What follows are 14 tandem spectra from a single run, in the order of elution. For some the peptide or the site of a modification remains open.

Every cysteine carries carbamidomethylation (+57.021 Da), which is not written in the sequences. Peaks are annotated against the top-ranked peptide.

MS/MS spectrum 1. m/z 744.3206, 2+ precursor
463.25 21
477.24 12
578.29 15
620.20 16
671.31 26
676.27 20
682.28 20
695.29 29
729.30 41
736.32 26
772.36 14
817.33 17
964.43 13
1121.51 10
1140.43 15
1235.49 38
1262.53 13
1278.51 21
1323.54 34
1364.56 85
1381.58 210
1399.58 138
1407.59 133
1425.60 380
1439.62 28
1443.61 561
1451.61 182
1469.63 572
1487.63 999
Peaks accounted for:
* 463.25 = y5
* 817.33 = y8 +TD(al)N
* 1140.43 = y11 +EGH
* 477.24 = b4
* 671.31 = b6 +GH
* 772.36 = b7 +T
* 1323.54 = b13-H2O
* 1487.63 = precursor
Best match: FSIEGHTDNTGSAK and an aluminium ion in place of three protons (+23.958 Da), position not fixed by the fragments (confidence 0.40)

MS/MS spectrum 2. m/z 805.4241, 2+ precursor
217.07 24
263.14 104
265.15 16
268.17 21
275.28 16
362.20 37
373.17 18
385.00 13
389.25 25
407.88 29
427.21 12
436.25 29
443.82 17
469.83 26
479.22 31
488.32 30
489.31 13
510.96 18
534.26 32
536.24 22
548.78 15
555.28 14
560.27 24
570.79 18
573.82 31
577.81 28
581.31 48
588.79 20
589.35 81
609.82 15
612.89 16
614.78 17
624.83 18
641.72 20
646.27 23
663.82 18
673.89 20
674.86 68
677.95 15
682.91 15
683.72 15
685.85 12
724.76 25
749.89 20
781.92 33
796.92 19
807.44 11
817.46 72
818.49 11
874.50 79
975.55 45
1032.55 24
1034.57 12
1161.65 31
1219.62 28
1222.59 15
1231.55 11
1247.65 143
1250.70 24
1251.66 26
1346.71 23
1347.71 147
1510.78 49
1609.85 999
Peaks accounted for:
* 389.25 = y3 +NKK
* 488.32 = y4 +V
* 817.46 = y7 +N(deam)IT
* 874.50 = y8 +G
* 975.55 = y9 +T
* 1032.55 = y10 +G
* 581.31 = y11²⁺ +E
* 624.83 = y12²⁺ +S
* 1347.71 = y13 +V
* 1510.78 = y14 +Y
* 263.14 = b2 +VY
* 362.20 = b3 +V
* 560.27 = b5-H2O
* 796.92 = precursor-NH3²⁺
* 373.17 = internal-VSEG
* 479.22 = internal-YVSE
Best match: VYVSEGTGN(deam)ITVNKK (confidence 0.75)

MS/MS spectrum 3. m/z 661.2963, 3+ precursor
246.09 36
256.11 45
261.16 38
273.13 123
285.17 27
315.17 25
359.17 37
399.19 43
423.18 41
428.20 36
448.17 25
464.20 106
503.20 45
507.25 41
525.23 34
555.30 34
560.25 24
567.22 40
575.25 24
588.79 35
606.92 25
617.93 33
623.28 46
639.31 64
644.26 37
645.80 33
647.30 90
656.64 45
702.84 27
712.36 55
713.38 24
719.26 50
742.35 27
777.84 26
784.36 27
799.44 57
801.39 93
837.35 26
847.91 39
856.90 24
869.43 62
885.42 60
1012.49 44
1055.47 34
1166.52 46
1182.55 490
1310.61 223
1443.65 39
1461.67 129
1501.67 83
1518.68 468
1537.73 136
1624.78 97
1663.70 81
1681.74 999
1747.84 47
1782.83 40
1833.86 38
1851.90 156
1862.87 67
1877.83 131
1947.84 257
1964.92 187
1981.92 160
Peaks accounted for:
* 399.19 = y3 +DHK
* 712.36 = y6 +LAE
* 1012.49 = y9 +GDK
* 645.80 = y11²⁺ +DY
* 702.84 = y12²⁺ +N
* 1461.67 = y13 +G
* 1518.68 = y14 +G
* 1681.74 = y15 +Y
* 464.20 = b3 +NWY
* 256.11 = y4-NH3²⁺
* 1443.65 = y13-H2O
* 1501.67 = y14-NH3
* 1663.70 = y15-H2O
* 503.20 = b4-H2O
* 273.13 = a2
Best match: NWYGGNDYGDKLAEDHK (confidence 0.98)

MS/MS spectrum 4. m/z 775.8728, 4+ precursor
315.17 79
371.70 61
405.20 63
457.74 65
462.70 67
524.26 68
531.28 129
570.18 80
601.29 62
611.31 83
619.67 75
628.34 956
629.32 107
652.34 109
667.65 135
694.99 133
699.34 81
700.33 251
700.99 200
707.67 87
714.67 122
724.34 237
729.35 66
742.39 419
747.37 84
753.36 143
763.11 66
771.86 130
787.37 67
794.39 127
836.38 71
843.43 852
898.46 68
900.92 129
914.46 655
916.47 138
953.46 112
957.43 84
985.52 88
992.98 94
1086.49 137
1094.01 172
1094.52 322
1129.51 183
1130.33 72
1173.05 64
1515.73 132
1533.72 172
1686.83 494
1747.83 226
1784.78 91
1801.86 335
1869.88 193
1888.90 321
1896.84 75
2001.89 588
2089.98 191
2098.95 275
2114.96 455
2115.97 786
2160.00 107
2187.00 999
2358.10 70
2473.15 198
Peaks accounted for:
* 531.28 = y5
* 628.34 = y6 +P
* 742.39 = y7 +N
* 371.70 = y7²⁺
* 843.43 = y8 +T
* 914.46 = y9 +A
* 457.74 = y9²⁺
* 985.52 = y10 +A
* 652.34 = b6
* 900.92 = b16²⁺
* 2001.89 = b18 +SN
* 2115.97 = b19 +N
* 2187.00 = b20 +A
* 1094.01 = b20²⁺
* 1129.51 = b21²⁺ +A
* 753.36 = b21³⁺
* 2473.15 = b23 +TN
* 611.31 = y6-NH3
* 699.34 = y14-H2O²⁺
* 1896.84 = y19-H2O
* 1869.88 = b17-H2O
* 2098.95 = b19-NH3
* 1094.52 = b20²⁺ iso1
Best match: TTAQIHTNYRDGLDVN(deam)SNNAATNPNGVNK (confidence 0.40); TTAQIHTN(deam)YRDGLDVNSNNAATNPNGVNK (confidence 0.35)
The site of the modification is ambiguous.

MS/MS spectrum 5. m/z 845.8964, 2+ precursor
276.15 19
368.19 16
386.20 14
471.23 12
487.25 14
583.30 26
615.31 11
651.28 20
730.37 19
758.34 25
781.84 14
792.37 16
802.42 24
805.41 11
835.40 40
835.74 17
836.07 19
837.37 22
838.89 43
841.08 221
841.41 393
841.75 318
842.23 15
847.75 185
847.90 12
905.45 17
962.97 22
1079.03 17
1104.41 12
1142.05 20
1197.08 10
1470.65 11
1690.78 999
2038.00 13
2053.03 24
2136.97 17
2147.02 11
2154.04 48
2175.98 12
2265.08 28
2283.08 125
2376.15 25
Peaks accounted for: none
Best match: unidentified

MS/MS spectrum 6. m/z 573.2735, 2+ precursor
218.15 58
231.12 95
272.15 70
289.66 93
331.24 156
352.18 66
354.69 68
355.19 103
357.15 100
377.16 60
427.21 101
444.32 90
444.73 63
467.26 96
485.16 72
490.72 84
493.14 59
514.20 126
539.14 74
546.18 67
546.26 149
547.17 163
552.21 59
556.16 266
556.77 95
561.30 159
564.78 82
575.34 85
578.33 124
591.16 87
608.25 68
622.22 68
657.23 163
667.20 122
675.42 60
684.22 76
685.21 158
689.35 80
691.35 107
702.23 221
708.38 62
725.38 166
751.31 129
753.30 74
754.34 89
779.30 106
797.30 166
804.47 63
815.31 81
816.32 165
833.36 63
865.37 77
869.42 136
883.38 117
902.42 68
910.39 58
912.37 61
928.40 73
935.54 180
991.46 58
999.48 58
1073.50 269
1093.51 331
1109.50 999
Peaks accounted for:
* 218.15 = y2 +AK
* 331.24 = y3 +I
* 444.32 = y4 +L
* 725.38 = y6 +E(al)Q
* 444.73 = y7²⁺ +Y
* 702.23 = b5
* 815.31 = b6 +L
* 928.40 = b7 +I
* 354.69 = y6-NH3²⁺
* 999.48 = y8-H2O
* 556.16 = b4-H2O
* 684.22 = b5-H2O
* 685.21 = b5-NH3
* 797.30 = b6-H2O
* 910.39 = b7-H2O
Best match: QEYEQLIAK with an aluminium ion in place of three protons (+23.958 Da); the site is not settled (confidence 0.90)

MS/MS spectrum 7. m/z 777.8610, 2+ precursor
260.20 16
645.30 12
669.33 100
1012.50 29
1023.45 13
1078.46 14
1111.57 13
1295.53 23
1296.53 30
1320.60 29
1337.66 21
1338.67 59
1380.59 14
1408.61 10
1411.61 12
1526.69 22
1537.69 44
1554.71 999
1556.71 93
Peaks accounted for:
* 260.20 = y2 +LK
* 1012.50 = y9
* 1111.57 = y10 +V
* 1337.66 = y12 +PE
* 669.33 = y12²⁺
* 1295.53 = b12
* 1408.61 = b13 +L
* 1554.71 = precursor
* 1296.53 = b12 iso1
Best match: GCPEVSSQALEDLK and a sodium ion in place of a proton (+21.982 Da), position not fixed by the fragments (confidence 0.40)

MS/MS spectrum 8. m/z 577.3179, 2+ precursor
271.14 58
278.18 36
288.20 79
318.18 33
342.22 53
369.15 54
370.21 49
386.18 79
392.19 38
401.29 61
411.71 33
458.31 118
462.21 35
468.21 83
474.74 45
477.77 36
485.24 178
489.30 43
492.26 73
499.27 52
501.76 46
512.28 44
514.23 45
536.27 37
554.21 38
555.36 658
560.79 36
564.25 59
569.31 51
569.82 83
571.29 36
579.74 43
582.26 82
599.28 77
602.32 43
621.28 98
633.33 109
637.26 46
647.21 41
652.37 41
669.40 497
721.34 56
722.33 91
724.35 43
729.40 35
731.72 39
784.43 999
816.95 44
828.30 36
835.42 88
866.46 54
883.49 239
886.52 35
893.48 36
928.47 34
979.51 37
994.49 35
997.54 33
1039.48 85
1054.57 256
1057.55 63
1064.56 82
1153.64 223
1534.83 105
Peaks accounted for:
* 288.20 = y2 +LR
* 401.29 = y3 +I
* 458.31 = y4 +G
* 555.36 = y5 +P
* 278.18 = y5²⁺
* 669.40 = y6 +N
* 784.43 = y7 +D
* 883.49 = y8 +V
* 997.54 = y9 +N
* 499.27 = y9²⁺
* 1054.57 = y10 +G
* 271.14 = b3 +VGN
* 370.21 = b4 +V
* 485.24 = b5 +D
* 599.28 = b6 +N
* 979.51 = b10
* 652.37 = y6-NH3
* 468.21 = b5-NH3
* 582.26 = b6-NH3
Best match: VGNVDNPGILR (confidence 0.99)

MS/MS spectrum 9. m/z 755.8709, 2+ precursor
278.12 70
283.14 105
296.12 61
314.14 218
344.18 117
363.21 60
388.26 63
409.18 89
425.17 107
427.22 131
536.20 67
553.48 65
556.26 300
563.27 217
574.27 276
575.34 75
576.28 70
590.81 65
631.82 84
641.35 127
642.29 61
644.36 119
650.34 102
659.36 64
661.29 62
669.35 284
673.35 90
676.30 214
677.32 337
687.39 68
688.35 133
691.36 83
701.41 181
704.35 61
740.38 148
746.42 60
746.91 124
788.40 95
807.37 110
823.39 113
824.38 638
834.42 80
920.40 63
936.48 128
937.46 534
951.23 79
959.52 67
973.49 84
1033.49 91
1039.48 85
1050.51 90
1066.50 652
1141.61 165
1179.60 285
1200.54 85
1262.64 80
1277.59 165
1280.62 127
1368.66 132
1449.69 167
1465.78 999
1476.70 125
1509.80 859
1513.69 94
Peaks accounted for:
* 563.27 = y5
* 677.32 = y6 +N
* 824.38 = y7 +F
* 937.46 = y8 +I
* 1066.50 = y9 +E
* 1179.60 = y10 +L
* 1280.62 = y11 +T
* 691.36 = y12²⁺ +T
* 574.27 = b5
* 834.42 = b7 +IF
* 807.37 = y7-NH3
* 1262.64 = y11-H2O
* 631.82 = y11-H2O²⁺
* 314.14 = b3-H2O
* 427.22 = b4-H2O
* 556.26 = b5-H2O
* 669.35 = b6-H2O
Best match: ETTLEIFNTQ(deam)DAK (confidence 0.85); ETTLEIFN(deam)TQDAK (confidence 0.05)
The site of the modification is ambiguous.

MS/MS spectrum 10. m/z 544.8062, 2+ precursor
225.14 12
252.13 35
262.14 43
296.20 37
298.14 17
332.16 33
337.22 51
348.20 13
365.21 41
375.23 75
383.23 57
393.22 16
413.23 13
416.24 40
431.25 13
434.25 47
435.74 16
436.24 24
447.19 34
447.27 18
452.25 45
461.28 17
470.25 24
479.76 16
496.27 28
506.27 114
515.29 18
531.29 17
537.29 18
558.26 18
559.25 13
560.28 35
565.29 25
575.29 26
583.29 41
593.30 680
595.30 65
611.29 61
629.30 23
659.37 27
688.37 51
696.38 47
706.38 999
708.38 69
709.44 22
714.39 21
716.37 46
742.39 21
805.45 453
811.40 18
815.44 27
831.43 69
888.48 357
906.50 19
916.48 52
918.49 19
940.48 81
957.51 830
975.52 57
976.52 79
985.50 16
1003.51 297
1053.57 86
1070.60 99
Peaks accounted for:
* 262.14 = y2 +DK
* 375.23 = y3 +I
* 506.27 = y4 +M
* 593.30 = y5 +S
* 706.38 = y6 +I
* 805.45 = y7 +V
* 888.48 = y8 +T(-h2o)
* 975.52 = y9 +S
* 383.23 = b4
* 714.39 = b7 +ISM
* 575.29 = y5-H2O
* 688.37 = y6-H2O
* 435.74 = y8-H2O²⁺
* 436.24 = y8-NH3²⁺
* 957.51 = y9-H2O
* 696.38 = b7-H2O
* 296.20 = internal-T(-h2o)VI
* 332.16 = internal-ISM
* 447.19 = internal-SMID
Best match: LST(-h2o)VISMIDK (confidence 0.80); LS(-h2o)TVISMIDK (confidence 0.05)
The site of the modification is ambiguous.

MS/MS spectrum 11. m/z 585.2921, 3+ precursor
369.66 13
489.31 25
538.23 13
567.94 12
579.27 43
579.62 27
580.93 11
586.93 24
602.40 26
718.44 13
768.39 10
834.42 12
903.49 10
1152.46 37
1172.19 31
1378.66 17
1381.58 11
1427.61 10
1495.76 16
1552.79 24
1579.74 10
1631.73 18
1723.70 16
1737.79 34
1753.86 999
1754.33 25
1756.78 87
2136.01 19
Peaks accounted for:
* 489.31 = y4
* 602.40 = y5 +L
* 903.49 = y7 +WD
* 1495.76 = y12
* 1552.79 = y13 +G
* 1152.46 = b10
* 1579.74 = b14
* 768.39 = y13-NH3²⁺
* 579.62 = precursor-NH3³⁺
* 1753.86 = precursor
Best match: SNGVILDNWDLSVKR with a potassium ion in place of a proton (+37.956 Da) (unlocalised) (confidence 0.40)

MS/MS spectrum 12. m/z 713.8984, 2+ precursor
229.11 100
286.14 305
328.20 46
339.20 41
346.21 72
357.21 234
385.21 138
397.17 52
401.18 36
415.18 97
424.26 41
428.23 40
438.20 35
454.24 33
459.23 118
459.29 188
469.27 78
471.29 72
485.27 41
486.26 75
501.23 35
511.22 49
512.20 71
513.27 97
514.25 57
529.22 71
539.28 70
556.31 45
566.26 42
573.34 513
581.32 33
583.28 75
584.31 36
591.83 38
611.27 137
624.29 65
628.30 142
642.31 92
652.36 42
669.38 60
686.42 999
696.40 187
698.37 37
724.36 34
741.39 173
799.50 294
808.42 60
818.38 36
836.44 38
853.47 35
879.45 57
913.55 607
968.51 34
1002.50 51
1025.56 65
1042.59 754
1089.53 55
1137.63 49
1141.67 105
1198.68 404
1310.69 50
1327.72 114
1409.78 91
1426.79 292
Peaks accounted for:
* 346.21 = y3 +QAK
* 459.29 = y4 +L
* 573.34 = y5 +N
* 686.42 = y6 +L
* 799.50 = y7 +I
* 913.55 = y8 +N
* 1042.59 = y9 +E
* 1198.68 = y11 +GV
* 1327.72 = y12 +E
* 286.14 = b3 +VEG
* 385.21 = b4 +V
* 514.25 = b5 +E
* 628.30 = b6 +N
* 328.20 = y3-H2O
* 556.31 = y5-NH3
* 1025.56 = y9-NH3
* 1310.69 = y12-NH3
* 611.27 = b6-NH3
* 357.21 = a4
* 1426.79 = precursor
* 415.18 = internal-EGVE
Best match: VEGVENILNLQAK (confidence 0.99)

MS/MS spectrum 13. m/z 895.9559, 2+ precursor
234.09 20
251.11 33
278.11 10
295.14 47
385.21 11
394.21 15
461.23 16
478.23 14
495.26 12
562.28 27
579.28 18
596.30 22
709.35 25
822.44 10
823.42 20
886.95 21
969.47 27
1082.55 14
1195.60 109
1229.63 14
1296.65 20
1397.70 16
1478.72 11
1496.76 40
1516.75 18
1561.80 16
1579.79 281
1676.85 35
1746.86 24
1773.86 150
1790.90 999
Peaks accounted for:
* 461.23 = y4
* 562.28 = y5 +T
* 709.35 = y6 +F
* 822.44 = y7 +L
* 1195.60 = y10 +PEF
* 1296.65 = y11 +T
* 1397.70 = y12 +T
* 1496.76 = y13 +V
* 1579.79 = y14 +T(-h2o)
* 1676.85 = y15 +P
* 295.14 = b3 +NPT(-h2o)
* 394.21 = b4 +V
* 495.26 = b5 +T
* 596.30 = b6 +T
* 969.47 = b9 +PEF
* 1082.55 = b10 +L
* 1229.63 = b11 +F
* 1561.80 = y14-H2O
* 278.11 = b3-NH3
* 478.23 = b5-NH3
* 579.28 = b6-NH3
* 886.95 = precursor-H2O²⁺
* 1790.90 = precursor
* 385.21 = internal-T(-h2o)VTT
Best match: NPT(-h2o)VTTPEFLFTNAEK (confidence 0.90)

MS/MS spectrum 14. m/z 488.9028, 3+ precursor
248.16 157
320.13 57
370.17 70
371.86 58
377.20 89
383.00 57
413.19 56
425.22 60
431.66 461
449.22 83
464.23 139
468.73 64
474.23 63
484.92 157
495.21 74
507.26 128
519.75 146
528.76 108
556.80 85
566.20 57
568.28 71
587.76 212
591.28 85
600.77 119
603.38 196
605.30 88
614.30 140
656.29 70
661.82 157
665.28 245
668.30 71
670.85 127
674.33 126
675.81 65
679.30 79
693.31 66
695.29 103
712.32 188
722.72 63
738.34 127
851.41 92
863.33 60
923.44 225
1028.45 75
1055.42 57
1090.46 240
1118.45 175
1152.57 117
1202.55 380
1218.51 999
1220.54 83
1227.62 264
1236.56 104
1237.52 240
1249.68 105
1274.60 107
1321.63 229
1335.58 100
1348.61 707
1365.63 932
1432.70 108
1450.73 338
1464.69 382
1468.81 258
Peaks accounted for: none
Best match: no peptide assigned

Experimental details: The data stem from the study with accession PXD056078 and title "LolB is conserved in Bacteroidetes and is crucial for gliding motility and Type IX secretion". In terms of species, the sample is from Flavobacterium johnsoniae. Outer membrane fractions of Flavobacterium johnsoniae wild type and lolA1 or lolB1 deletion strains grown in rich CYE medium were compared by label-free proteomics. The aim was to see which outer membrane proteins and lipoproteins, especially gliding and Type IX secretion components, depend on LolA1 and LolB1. Protein cleavage by trypsin. Source instrument: timsTOF Pro.